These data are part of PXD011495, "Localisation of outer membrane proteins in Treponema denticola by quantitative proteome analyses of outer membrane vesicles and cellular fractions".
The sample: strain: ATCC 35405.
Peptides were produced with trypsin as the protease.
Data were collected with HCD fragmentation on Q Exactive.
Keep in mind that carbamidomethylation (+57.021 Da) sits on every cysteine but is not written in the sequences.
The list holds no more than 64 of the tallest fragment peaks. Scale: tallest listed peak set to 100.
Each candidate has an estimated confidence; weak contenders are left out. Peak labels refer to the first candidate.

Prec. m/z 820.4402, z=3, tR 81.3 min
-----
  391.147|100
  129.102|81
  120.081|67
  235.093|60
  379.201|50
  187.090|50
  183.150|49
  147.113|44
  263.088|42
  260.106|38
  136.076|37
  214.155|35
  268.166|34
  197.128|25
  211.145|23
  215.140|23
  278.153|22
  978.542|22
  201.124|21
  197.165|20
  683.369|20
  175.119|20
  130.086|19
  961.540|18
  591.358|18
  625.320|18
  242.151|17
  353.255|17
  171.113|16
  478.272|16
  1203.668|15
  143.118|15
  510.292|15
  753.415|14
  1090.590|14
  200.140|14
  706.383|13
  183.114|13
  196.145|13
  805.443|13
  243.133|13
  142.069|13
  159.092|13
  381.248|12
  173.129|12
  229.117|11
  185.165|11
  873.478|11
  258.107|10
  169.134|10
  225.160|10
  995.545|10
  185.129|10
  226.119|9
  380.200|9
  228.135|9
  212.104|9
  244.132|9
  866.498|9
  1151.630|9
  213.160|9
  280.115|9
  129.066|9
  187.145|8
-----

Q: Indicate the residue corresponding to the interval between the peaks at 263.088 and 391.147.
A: Gap: 128.059 | Match: glutamine (Q) | Residue mass: 128.059

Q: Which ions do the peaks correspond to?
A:
m/z 147.113: y1 +K
m/z 278.153: y2 +M
m/z 379.201: y3 +T
m/z 478.272: y4 +V
m/z 591.358: y5 +L
m/z 706.383: y6 +D
m/z 805.443: y7 +V
m/z 961.540: y9 +GV
m/z 1090.590: y10 +E
m/z 1203.668: y11 +L
m/z 873.478: y16++
m/z 978.542: y18++ +PI
m/z 263.088: b2 +MM
m/z 391.147: b3 +Q
m/z 129.102: y1-H2O
m/z 130.086: y1-NH3
m/z 235.093: a2
m/z 268.166: int. PIG
m/z 381.248: int. IPIG
m/z 510.292: int. PIGLE
m/z 625.320: int. PIGLED

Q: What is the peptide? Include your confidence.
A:
1. MMQIPIGLEDKLEGVVDLVTMK | almost certain

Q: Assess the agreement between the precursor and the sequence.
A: +4.2 ppm, based on a calculated m/z of 820.4368.

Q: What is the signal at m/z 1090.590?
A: At m/z 1090.590: y10, corresponding to the last 10 residues (EGVVDLVTMK), charge 1+.